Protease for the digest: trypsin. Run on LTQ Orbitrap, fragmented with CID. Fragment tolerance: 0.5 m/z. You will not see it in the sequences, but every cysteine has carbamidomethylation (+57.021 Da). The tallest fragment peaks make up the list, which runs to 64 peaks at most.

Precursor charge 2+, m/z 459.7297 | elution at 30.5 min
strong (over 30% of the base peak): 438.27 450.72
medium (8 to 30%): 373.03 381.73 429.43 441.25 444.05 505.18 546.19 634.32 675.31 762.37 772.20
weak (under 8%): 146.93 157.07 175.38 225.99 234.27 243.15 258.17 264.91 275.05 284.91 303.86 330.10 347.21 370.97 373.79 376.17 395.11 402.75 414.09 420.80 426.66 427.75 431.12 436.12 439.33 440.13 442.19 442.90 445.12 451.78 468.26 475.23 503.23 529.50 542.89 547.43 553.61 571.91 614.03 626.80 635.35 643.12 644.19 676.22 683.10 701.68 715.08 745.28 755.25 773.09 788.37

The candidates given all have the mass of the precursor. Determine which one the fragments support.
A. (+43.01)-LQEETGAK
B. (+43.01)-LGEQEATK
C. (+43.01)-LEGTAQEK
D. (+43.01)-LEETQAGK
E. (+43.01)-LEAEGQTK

A, peptide (+43.01)-LQEETGAK. b and y ions that find a matching peak: 14 for A, 5 for B, 8 for C, 9 for D and 7 for E.

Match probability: 0.90
Annotated peaks:
| m/z | ion |
|---|---|
| 450.72 | p-H2O^2 |
| 634.32 | y6 |
| 772.20 | b7 |
| 381.73 | y7^2 |
| 762.37 | y7 |
| 505.18 | y5 |
| 284.91 | b2 |
| 376.17 | y4 |
| 773.09 | b7 isotope |
| 745.28 | y7-NH3 |
| 275.05 | y3 |
| 157.07 | b1 |
| 414.09 | b3 |
| 146.93 | y1 |
| 635.35 | y6 isotope |